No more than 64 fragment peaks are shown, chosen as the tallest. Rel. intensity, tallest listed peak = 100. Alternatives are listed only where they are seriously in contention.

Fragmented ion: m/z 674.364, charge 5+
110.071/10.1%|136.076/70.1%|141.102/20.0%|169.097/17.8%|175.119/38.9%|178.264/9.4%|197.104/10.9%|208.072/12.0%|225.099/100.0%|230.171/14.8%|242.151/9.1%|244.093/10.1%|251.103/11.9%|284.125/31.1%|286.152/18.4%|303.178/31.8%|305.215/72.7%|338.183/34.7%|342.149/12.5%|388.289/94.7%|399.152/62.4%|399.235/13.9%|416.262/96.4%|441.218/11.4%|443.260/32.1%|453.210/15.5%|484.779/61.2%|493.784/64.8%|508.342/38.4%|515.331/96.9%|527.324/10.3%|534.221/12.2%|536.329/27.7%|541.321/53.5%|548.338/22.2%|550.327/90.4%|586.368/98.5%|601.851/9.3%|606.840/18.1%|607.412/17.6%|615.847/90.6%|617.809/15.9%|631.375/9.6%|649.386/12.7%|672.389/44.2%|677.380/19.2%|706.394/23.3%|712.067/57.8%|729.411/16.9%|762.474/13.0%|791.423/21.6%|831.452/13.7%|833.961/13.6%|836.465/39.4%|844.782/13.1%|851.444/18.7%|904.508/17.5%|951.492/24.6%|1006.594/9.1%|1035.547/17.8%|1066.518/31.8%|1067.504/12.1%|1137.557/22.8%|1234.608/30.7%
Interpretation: SHIDK[+304.2071]TLMLNEDK[+304.2071]PADDYSAVLQR
Est. probability: 0.99
Molecular formula: C134[13C]14H241N35[15N]4O47S
Monoisotopic mass: 3366.7739 Da
Intensity explained: 82%
Bonds covered: 20 of 23
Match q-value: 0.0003
Precursor neutral mass: 3366.784 Da
Order taken from the database: S1-H2, E11-D12, Y18-S19
Explained peaks: imm. H (110.071), imm. Y (136.076), internal PA-CO (141.102), internal PA (169.097), y1 (175.119), a2 (197.104), b2 (225.099), internal LQ (242.151), internal NE (244.093), internal YS (251.103), internal PAD (284.125), y2-NH3 (286.152), y2 (303.178), cleaved tag (305.215), b3 (338.183), internal PADD (399.152), y3-NH3 (399.235), y3 (416.262), b5 2+ (443.260), b4 (453.210), b6-H2O 2+ (484.779), b6 2+ (493.784), y4 (515.331), b7-H2O 2+ (541.321), internal DK[+304.2071] (548.338), b7 2+ (550.327), y5 (586.368), b8-H2O 2+ (606.840), b8 2+ (615.847), y11 2+ (617.809), internal DK[+304.2071]T-H2O (631.375), internal DK[+304.2071]T (649.386), b9 2+ (672.389), internal EDK[+304.2071] (677.380), b13 3+ (712.067), b10 2+ (729.411), internal IDK[+304.2071]T (762.474), internal NEDK[+304.2071] (791.423), y12 2+ (833.961), y7 (836.465), b17 3+ (844.782), b12 2+ (851.444), y8 (951.492), y9 (1066.518), y10 (1137.557), y11 (1234.608)

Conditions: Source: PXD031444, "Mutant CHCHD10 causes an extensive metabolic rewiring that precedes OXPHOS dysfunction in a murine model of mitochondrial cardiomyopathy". The sample comes from Mus musculus. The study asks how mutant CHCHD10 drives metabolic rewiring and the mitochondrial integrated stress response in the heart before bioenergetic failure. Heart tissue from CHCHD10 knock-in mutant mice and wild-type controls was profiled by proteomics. Conditions of this sample: material: heart. Protease for the digest: trypsin. Tandem mass spectra were obtained on Orbitrap Fusion Lumos by means of HCD fragmentation.